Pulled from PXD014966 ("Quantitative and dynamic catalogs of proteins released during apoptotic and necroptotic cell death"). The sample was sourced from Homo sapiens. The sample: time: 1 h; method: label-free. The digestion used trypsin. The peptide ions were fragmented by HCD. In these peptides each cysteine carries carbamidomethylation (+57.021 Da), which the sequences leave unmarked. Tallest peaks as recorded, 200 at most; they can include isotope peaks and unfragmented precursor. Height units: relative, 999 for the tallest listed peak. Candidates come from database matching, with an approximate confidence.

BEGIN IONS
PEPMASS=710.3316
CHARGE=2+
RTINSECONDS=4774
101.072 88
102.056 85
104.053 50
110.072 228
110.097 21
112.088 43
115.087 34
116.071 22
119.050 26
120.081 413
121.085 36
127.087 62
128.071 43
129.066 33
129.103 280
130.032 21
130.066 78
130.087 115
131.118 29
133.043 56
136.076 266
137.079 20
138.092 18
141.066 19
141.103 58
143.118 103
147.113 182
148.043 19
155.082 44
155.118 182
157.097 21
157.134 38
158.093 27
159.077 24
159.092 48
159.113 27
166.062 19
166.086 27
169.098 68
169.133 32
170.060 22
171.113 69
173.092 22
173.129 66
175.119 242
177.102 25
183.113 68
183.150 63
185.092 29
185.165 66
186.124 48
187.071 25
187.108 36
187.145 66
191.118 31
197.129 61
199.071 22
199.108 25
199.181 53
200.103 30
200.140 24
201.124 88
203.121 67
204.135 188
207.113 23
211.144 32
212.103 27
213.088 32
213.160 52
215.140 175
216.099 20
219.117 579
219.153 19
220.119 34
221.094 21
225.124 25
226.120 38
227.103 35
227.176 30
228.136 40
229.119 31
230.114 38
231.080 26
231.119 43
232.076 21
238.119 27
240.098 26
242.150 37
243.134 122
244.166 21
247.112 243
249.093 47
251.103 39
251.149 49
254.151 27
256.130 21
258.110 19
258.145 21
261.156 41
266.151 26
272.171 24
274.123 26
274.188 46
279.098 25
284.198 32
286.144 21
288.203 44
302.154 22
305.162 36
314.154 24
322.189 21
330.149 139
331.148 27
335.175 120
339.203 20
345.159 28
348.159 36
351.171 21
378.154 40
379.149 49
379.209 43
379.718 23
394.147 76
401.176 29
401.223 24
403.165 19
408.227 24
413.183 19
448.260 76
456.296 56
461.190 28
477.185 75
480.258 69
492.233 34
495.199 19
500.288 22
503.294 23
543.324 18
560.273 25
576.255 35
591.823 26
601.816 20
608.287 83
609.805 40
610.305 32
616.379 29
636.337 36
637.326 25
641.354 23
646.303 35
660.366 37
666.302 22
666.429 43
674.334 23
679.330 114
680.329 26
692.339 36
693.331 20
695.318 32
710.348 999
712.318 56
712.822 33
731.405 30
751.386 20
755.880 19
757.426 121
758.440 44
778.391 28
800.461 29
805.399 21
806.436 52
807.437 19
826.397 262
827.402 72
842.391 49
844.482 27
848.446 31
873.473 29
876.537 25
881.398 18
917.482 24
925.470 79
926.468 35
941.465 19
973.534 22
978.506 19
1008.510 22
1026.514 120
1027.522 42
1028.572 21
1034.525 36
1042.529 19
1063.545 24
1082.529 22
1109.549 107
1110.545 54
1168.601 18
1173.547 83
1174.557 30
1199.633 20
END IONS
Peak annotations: 147.113 -> y1 +K, 204.135 -> y2 +G, 335.175 -> y3 +M, 448.260 -> y4 +L, 608.287 -> y5 +C, 679.330 -> y6 +A, 826.397 -> y7 +F, 925.470 -> y8 +V, 1026.514 -> y9 +T, 1173.547 -> y10 +M(ox), 247.112 -> b2 +M(ox)V, 394.147 -> b3 +M(ox), 495.199 -> b4 +T, 129.103 -> y1-H2O, 130.087 -> y1-NH3, 186.124 -> y2-H2O, 187.108 -> y2-NH3, 1008.510 -> y9-H2O, 1109.549 -> y10-CH4SO, 183.113 -> b2-CH4SO, 330.149 -> b3-CH4SO, 477.185 -> b4-H2O, 576.255 -> b5-H2O, 219.117 -> a2, 302.154 -> int LMG, 345.159 -> int ACL, 348.159 -> int VM(ox)T, 492.233 -> int FACL, 104.053 -> Imm-M, 120.081 -> Imm-F, 133.043 -> Imm-C(cam), 121.085 -> Imm-F iso1, 220.119 -> a2 iso1, 680.329 -> y6 iso1, 827.402 -> y7 iso1, 926.468 -> y8 iso1, 1027.522 -> y9 iso1, 1110.545 -> y10-CH4SO iso1, 1174.557 -> y10 iso1
Suggested sequence: M(ox)VM(ox)TVFACLMGK [0.99]
Monoisotopic mass: 1418.6430 Da | Precursor mass error: +4.0 ppm | Explained intensity: 36% | Bond coverage: 10 of 11 | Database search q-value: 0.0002